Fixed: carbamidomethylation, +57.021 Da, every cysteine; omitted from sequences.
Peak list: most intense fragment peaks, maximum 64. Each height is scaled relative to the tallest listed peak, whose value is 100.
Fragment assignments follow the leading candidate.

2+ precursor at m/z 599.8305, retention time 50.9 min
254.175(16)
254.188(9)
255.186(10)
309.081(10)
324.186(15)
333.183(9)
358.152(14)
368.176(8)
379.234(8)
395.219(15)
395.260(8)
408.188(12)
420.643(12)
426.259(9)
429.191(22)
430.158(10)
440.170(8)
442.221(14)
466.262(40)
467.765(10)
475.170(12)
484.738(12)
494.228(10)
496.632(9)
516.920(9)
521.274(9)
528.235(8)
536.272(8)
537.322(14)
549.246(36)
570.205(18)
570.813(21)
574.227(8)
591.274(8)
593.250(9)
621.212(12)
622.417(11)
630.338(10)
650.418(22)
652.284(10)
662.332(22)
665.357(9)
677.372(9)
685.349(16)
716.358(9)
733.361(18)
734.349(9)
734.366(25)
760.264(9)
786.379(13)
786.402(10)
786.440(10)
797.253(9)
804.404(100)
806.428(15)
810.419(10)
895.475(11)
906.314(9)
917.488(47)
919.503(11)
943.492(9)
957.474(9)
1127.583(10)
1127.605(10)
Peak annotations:
804.404	y8
917.488	y9
549.246	y5
650.418	b7
429.191	internal-AIDE
662.332	y6
733.361	y7
786.402	y8-H2O
254.188	a3
395.260	b4
Sequences that fit:
- VS(-h2o)ILAAIDEASK (0.40)
- something unlisted (0.60)

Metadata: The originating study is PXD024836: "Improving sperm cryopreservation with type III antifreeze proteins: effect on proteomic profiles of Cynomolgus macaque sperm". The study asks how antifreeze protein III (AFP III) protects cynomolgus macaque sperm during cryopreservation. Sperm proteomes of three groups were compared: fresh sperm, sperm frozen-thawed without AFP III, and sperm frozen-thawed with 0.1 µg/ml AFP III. Conditions of this sample: organism: Macaca fascicularis; material: sperm. Protease: trypsin. The instrument in this experiment was timsTOF Pro.